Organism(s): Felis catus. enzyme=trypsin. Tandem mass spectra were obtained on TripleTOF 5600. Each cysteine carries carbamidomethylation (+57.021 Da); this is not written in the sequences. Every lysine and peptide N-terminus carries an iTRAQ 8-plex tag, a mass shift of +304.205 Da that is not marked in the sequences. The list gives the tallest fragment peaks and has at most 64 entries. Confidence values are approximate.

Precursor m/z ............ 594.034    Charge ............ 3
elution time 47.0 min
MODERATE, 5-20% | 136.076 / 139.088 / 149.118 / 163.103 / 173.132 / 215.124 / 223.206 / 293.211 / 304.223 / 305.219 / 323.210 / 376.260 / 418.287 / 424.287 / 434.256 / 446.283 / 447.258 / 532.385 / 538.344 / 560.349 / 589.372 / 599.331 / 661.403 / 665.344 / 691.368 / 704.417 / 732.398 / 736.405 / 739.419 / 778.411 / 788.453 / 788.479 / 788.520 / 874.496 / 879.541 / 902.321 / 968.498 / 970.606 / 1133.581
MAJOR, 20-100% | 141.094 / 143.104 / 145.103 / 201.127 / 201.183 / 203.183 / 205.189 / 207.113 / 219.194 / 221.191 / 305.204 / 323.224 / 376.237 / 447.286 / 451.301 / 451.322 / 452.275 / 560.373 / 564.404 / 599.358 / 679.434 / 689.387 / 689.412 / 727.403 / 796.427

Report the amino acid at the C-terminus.
It is lysine (K).

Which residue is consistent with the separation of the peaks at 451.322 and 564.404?
The spacing comes out at 113.082. That corresponds to leucine or isoleucine (L/I), residue mass 113.084.

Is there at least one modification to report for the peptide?
No, nothing to report.

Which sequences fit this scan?
- AALEVLSLDLK - 99%

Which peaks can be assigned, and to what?
mz,ion
447.286,b2
451.322,y1
532.385,a3
560.373,b3
564.404,y2
679.434,y3
689.412,b4
788.479,b5
879.541,y5
970.606,b7-H2O

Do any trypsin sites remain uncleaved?
Count: 0.

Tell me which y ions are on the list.
y1, y2, y3 and y5.